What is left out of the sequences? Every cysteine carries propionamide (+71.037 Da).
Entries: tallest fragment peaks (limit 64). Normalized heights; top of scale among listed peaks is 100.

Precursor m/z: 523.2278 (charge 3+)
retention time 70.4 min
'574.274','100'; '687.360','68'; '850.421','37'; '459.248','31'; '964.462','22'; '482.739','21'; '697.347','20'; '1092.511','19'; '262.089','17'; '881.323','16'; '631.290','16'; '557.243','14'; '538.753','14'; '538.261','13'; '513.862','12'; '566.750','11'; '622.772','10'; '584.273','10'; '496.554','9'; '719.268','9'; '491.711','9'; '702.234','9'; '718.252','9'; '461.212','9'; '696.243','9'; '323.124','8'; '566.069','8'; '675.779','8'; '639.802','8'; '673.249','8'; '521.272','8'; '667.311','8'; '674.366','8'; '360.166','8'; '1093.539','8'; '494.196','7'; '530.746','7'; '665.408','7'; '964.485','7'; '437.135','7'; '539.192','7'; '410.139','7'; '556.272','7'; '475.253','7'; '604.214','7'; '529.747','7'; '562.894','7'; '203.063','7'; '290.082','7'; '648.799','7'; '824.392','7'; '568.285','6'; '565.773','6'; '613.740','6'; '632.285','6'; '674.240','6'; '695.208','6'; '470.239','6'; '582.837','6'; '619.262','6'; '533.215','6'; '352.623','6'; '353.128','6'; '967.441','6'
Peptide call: N(+0.98)CWQNYLDFHR 99%
Precursor mass error: -3.7 ppm; Explained intensity: 52%; Bond coverage: 7 of 10; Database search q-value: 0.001; Organism: Homo sapiens; Measured neutral mass: 1566.662 Da; Residues whose order the peaks leave open: N1-C2, F9-R11
Assignments:
'574.274','100' = y4; '687.360','68' = y5; '850.421','37' = y6; '459.248','31' = y3; '964.462','22' = y7; '482.739','21' = y7 2+; '697.347','20' = n/a; '1092.511','19' = y8; '262.089','17' = a2; '881.323','16' = b6; '631.290','16' = y9-NH3 2+; '557.243','14' = y4-NH3; '538.753','14' = n/a; '538.261','13' = y8-NH3 2+; '513.862','12' = n/a; '566.750','11' = n/a; '622.772','10' = n/a; '584.273','10' = n/a; '496.554','9' = n/a; '719.268','9' = n/a; '491.711','9' = n/a; '702.234','9' = n/a; '718.252','9' = b5; '461.212','9' = n/a; '696.243','9' = n/a; '323.124','8' = n/a; '566.069','8' = n/a; '675.779','8' = n/a; '639.802','8' = y9 2+; '673.249','8' = n/a; '521.272','8' = n/a; '667.311','8' = n/a; '674.366','8' = n/a; '360.166','8' = n/a; '1093.539','8' = n/a; '494.196','7' = n/a; '530.746','7' = n/a; '665.408','7' = n/a; '964.485','7' = n/a; '437.135','7' = n/a; '539.192','7' = n/a; '410.139','7' = n/a; '556.272','7' = y4-H2O; '475.253','7' = n/a; '604.214','7' = b4; '529.747','7' = n/a; '562.894','7' = n/a; '203.063','7' = n/a; '290.082','7' = b2; '648.799','7' = n/a; '824.392','7' = n/a; '568.285','6' = n/a; '565.773','6' = n/a; '613.740','6' = n/a; '632.285','6' = n/a; '674.240','6' = n/a; '695.208','6' = n/a; '470.239','6' = n/a; '582.837','6' = n/a; '619.262','6' = n/a; '533.215','6' = n/a; '352.623','6' = n/a; '353.128','6' = n/a; '967.441','6' = n/a

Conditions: Material from Homo sapiens was analysed. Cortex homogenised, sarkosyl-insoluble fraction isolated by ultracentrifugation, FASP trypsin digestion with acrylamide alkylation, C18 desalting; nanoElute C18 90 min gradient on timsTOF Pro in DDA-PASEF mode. Recorded for this sample: material: cerebral cortex; clinical group: Alzheimer disease; extract: sarkosyl-insoluble fraction. The peptides come from proteins digested with trypsin. The mass spectrometer was timsTOF Pro.